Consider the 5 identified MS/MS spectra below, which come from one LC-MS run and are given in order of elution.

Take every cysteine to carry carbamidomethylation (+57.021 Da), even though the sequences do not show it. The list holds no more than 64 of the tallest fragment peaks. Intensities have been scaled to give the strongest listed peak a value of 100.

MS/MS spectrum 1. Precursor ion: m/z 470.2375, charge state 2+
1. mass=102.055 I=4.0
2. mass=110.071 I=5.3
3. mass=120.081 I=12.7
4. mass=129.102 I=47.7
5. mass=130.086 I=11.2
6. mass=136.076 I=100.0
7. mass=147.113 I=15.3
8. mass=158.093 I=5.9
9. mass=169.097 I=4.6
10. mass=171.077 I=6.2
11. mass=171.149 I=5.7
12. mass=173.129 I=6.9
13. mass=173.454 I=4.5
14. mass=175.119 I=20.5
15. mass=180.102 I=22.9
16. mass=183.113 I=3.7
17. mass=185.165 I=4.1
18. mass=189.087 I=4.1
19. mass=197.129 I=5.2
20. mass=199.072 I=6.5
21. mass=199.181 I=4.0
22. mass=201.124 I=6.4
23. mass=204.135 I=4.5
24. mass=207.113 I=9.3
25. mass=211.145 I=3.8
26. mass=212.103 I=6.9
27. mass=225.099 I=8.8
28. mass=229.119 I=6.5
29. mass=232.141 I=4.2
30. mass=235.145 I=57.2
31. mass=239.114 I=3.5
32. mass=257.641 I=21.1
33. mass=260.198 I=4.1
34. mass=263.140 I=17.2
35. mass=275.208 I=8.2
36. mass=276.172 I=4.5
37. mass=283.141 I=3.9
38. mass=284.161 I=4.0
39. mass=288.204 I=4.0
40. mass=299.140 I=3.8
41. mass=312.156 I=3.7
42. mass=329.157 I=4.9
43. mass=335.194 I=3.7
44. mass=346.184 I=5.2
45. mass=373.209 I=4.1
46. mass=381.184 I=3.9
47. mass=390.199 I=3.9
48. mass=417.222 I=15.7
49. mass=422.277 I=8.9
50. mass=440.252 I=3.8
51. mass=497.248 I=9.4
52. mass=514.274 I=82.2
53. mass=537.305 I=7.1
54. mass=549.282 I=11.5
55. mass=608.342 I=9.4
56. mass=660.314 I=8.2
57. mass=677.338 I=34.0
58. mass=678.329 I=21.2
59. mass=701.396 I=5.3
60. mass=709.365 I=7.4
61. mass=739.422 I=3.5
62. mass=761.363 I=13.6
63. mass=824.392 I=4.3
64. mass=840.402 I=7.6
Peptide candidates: {"VYYPANGR": "99%"}
Elemental formula: C43H62N12O12 | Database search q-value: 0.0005 | Precursor neutral mass: 938.460 Da
Matched peaks:
136.076 → imm Y
158.093 → y1-NH3
169.097 → internal PA
175.119 → y1
232.141 → y2
235.145 → a2
257.641 → y5²⁺
263.140 → b2
283.141 → internal PAN
329.157 → y3-NH3
346.184 → y3
417.222 → y4
497.248 → y5-NH3
514.274 → y5
660.314 → y6-NH3
677.338 → y6
840.402 → y7

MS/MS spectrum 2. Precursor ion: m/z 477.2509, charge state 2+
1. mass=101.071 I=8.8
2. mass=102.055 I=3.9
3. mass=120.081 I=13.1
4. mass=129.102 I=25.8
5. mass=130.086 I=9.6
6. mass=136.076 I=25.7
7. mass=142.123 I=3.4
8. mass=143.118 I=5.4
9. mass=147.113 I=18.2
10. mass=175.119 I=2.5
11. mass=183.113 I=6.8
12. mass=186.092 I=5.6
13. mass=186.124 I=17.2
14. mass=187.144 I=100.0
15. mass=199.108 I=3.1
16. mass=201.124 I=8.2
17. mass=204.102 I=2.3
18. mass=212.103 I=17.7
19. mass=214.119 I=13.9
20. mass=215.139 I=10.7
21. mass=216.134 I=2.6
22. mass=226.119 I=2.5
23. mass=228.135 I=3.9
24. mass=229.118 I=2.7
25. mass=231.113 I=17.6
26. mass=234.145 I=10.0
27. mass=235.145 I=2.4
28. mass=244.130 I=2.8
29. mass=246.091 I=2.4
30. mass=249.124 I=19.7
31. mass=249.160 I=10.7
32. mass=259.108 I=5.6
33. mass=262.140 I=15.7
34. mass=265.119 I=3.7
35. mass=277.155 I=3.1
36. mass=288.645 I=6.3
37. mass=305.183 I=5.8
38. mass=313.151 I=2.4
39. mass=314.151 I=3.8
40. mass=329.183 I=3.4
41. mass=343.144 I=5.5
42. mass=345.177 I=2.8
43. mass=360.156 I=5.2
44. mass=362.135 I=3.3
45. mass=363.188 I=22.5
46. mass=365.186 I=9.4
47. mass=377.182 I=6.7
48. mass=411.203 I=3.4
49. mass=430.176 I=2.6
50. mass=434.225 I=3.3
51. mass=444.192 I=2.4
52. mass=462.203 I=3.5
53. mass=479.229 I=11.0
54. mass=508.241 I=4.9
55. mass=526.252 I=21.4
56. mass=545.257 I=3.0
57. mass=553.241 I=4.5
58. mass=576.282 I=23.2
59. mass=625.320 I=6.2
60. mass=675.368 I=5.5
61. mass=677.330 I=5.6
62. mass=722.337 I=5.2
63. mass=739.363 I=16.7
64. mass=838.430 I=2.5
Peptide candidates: {"TLNVYTDK": "99%"}
Elemental formula: C42H68N10O15 | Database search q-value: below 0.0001 | Precursor neutral mass: 952.487 Da
Matched peaks:
129.102 → y1-H2O
130.086 → y1-NH3
136.076 → imm Y
147.113 → y1
186.124 → internal NV-CO
187.144 → a2
214.119 → internal NV
215.139 → b2
228.135 → internal LN
244.130 → y2-H2O
262.140 → y2
265.119 → internal YT
329.183 → b3
345.177 → y3-H2O
363.188 → y3
377.182 → internal NVY
508.241 → y4-H2O
526.252 → y4
625.320 → y5
722.337 → y6-NH3
739.363 → y6

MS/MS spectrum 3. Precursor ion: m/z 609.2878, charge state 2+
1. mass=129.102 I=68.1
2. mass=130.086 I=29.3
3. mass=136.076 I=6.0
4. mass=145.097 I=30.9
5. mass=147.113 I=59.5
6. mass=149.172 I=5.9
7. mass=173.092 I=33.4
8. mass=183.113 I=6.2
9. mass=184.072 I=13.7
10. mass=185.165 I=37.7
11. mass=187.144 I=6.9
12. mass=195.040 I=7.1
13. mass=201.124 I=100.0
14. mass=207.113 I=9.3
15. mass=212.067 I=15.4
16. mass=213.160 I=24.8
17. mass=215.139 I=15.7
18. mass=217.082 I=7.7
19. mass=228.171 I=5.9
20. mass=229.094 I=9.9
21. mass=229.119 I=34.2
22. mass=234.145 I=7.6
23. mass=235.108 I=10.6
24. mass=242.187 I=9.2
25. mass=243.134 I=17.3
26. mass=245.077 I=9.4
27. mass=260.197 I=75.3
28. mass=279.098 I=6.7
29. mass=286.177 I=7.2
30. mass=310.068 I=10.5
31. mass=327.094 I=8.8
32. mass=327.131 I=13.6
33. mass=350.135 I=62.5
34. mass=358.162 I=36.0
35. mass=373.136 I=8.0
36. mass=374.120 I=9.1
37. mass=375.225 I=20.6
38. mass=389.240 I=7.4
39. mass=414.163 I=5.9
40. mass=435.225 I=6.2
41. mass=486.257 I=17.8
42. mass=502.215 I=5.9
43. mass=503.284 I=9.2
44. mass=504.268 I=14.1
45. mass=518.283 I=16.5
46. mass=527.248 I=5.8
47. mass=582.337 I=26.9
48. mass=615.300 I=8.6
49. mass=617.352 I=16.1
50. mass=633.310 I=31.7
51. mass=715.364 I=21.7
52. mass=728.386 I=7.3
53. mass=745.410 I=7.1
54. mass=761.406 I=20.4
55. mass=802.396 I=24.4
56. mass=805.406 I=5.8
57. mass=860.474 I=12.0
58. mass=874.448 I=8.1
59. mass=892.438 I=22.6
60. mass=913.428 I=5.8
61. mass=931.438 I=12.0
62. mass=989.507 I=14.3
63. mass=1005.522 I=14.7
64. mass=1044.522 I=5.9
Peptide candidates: {"NNDEQLEDIK": "99%"}
Elemental formula: C49H80N14O22 | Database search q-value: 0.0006 | Precursor neutral mass: 1216.561 Da
Matched peaks:
129.102 → y1-H2O
130.086 → y1-NH3
147.113 → y1
212.067 → b2-NH3
229.094 → b2
242.187 → y2-H2O
260.197 → y2
327.094 → b3-NH3
358.162 → internal LED
373.136 → internal DEQ
375.225 → y3
486.257 → y4-H2O
504.268 → y4
617.352 → y5
728.386 → y6-NH3
745.410 → y6
874.448 → y7
Likely co-fragmented peptide: TALESPDNIEK, 2+, precursor 608.81. Ions: b2 173.092, b3 286.177, y3 389.240, y4 503.284, y6 715.364, y7 802.396, y8 931.438, y9 1044.522

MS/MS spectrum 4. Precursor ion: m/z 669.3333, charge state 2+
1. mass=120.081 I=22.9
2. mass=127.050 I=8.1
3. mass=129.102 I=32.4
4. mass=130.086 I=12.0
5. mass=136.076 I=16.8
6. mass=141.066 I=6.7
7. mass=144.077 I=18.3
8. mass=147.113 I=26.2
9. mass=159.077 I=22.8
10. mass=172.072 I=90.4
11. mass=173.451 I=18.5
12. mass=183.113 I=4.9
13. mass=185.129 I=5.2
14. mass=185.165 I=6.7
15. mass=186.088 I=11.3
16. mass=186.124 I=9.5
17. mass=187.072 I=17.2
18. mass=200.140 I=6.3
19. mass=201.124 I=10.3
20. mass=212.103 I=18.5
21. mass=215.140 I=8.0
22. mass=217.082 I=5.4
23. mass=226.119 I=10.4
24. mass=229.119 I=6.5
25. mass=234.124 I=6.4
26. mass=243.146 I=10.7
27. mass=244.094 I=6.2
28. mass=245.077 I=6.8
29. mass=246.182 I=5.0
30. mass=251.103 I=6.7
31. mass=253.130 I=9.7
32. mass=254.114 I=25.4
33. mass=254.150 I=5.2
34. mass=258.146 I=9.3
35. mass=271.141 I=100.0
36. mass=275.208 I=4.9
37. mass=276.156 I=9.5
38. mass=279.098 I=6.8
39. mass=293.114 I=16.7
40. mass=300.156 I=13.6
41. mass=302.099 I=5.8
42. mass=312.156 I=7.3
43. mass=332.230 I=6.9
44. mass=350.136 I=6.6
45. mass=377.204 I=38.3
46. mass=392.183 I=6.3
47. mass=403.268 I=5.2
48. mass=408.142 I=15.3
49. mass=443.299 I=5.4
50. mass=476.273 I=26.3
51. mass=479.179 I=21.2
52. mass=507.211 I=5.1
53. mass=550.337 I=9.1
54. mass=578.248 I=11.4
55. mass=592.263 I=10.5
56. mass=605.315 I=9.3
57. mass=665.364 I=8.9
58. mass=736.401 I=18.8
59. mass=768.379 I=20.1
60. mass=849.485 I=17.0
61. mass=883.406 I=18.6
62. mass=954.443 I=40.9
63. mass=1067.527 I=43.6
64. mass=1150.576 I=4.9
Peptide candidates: {"NGVIADYEVTEK": "99%"}
Elemental formula: C58H92N14O22 | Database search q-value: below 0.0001 | Precursor neutral mass: 1336.652 Da
Matched peaks:
129.102 → y1-H2O
130.086 → y1-NH3
136.076 → imm Y
144.077 → a2
147.113 → y1
172.072 → b2
183.113 → internal VT-H2O
185.129 → internal IA
201.124 → internal VT
229.119 → internal EV
243.146 → a3
251.103 → internal DY-CO
253.130 → b3-H2O
254.114 → b3-NH3
258.146 → y2-H2O
271.141 → b3
276.156 → y2
279.098 → internal DY
293.114 → internal YE
300.156 → internal IAD
350.136 → internal ADY
377.204 → y3
392.183 → internal YEV
408.142 → internal DYE
476.273 → y4
479.179 → internal ADYE
507.211 → internal DYEV
605.315 → y5
768.379 → y6
883.406 → y7
954.443 → y8
1067.527 → y9
Likely co-fragmented peptide: DAGDELADFAGKK, 2+, precursor 668.82. Ions: b2 187.072, b3 244.094, y2 275.208, y3 332.230, y4 403.268, y5 550.337, y6 665.364, y7 736.401, y8 849.485, y11 1150.576

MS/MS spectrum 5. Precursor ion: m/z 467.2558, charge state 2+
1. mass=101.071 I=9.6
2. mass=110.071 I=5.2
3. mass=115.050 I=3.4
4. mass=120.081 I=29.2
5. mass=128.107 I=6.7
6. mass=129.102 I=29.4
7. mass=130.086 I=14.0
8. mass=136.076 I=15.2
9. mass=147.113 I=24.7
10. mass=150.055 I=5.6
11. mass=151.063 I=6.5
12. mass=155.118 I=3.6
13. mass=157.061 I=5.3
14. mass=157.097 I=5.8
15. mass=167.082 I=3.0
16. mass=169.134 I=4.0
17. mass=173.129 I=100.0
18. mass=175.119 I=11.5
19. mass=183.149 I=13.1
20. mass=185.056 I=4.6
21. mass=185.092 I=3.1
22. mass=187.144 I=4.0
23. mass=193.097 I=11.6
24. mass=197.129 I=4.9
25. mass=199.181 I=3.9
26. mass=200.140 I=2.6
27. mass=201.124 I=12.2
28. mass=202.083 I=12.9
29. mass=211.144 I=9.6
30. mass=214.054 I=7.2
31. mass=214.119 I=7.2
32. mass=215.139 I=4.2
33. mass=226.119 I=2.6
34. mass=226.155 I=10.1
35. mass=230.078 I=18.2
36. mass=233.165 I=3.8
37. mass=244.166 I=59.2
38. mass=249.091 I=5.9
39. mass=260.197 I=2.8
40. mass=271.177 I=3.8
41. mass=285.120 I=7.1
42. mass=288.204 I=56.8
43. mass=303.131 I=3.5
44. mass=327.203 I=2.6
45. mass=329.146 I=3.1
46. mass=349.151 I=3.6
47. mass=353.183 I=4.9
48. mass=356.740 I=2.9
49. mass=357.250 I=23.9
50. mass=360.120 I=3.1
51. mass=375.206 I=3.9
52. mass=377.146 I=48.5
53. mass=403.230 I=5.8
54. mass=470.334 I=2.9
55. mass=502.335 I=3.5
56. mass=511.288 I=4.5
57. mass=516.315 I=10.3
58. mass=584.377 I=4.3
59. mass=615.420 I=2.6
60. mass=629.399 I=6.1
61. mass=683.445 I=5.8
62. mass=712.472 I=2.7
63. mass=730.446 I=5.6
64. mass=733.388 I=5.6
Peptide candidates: {"TVNDFIPK": "95%"}
Elemental formula: C43H68N10O13 | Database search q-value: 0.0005 | Precursor neutral mass: 932.497 Da
Matched peaks:
120.081 → imm F
129.102 → y1-H2O
130.086 → y1-NH3
147.113 → y1
173.129 → a2
201.124 → b2
226.155 → y2-H2O
244.166 → y2
329.146 → internal VND
357.250 → y3
377.146 → internal NDF
733.388 → y6

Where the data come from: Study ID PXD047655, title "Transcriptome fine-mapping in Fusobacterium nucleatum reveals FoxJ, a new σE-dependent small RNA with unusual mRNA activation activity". The sample analysed here came from Fusobacterium nucleatum subsp. nucleatum ATCC 23726. The study maps transcript 5' and 3' ends in Fusobacterium nucleatum and characterises FoxJ, a sigma E-dependent small RNA. Proteomics compared cells overexpressing FoxJ from a plasmid with empty-plasmid controls, by analysis of an excised SDS gel band and by label-free total proteome analysis. Experimental condition: strain: ATCC 23726; material: cells; genome: NZ_CP028109.1. The peptides come from proteins digested with trypsin. Fragmentation: HCD; instrument: Orbitrap Fusion.